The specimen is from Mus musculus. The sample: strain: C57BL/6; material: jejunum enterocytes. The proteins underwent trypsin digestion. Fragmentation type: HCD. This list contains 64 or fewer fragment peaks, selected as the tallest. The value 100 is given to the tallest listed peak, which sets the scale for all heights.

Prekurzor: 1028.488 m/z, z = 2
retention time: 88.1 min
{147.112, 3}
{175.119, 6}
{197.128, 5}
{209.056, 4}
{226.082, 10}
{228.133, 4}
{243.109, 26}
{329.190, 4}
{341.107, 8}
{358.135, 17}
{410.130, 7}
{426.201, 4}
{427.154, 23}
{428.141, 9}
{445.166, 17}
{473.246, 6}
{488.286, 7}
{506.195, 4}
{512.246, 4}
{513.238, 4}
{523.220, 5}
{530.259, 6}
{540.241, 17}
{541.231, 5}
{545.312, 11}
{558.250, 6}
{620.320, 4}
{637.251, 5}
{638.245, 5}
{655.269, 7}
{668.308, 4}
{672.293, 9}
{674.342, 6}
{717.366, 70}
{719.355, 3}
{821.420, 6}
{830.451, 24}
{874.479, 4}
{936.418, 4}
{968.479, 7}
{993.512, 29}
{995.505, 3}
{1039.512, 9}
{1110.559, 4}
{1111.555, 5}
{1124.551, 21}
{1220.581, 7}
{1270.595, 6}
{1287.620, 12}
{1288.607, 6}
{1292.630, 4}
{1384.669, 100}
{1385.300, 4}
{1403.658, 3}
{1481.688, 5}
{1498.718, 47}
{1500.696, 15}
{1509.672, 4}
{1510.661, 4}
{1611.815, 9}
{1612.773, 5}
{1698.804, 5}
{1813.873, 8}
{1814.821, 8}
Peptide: NQDSINPYMYLPFGSGPR - 99%
Modified residues: none; Chemical formula: C92H134N24O28S; Calculated monoisotopic mass: 2054.9520 Da; Intensity explained: 74%; Cleavages seen: 14 of 17; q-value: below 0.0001; From protein: Cytochrome P450 3A13 (Cyp3a13, Q64464); Location: 423-440; Measured neutral mass: 2054.961 Da; Order taken from the database: N1-Q2, G14-S15, G16-P17
Ions assigned:
{147.112, 3} = ?
{175.119, 6} = y1+
{197.128, 5} = ?
{209.056, 4} = ?
{226.082, 10} = b2-NH3+
{228.133, 4} = int(IN)
{243.109, 26} = b2+
{329.190, 4} = y3+
{341.107, 8} = b3-NH3+
{358.135, 17} = b3+
{410.130, 7} = ?
{426.201, 4} = ?
{427.154, 23} = b4-H2O+
{428.141, 9} = b4-NH3+
{445.166, 17} = b4+
{473.246, 6} = y5+
{488.286, 7} = ?
{506.195, 4} = ?
{512.246, 4} = ?
{513.238, 4} = ?
{523.220, 5} = ?
{530.259, 6} = a5+
{540.241, 17} = b5-H2O+
{541.231, 5} = b5-NH3+
{545.312, 11} = ?
{558.250, 6} = b5+
{620.320, 4} = y6+
{637.251, 5} = ?
{638.245, 5} = ?
{655.269, 7} = b6-NH3+
{668.308, 4} = int(PYMYL)
{672.293, 9} = b6+
{674.342, 6} = ?
{717.366, 70} = y7+
{719.355, 3} = ?
{821.420, 6} = ?
{830.451, 24} = y8+
{874.479, 4} = ?
{936.418, 4} = ?
{968.479, 7} = ?
{993.512, 29} = y9+
{995.505, 3} = ?
{1039.512, 9} = ?
{1110.559, 4} = ?
{1111.555, 5} = ?
{1124.551, 21} = y10+
{1220.581, 7} = ?
{1270.595, 6} = y11-NH3+
{1287.620, 12} = y11+
{1288.607, 6} = ?
{1292.630, 4} = ?
{1384.669, 100} = y12+
{1385.300, 4} = ?
{1403.658, 3} = ?
{1481.688, 5} = y13-NH3+
{1498.718, 47} = y13+
{1500.696, 15} = ?
{1509.672, 4} = ?
{1510.661, 4} = ?
{1611.815, 9} = y14+
{1612.773, 5} = ?
{1698.804, 5} = ?
{1813.873, 8} = y16+
{1814.821, 8} = ?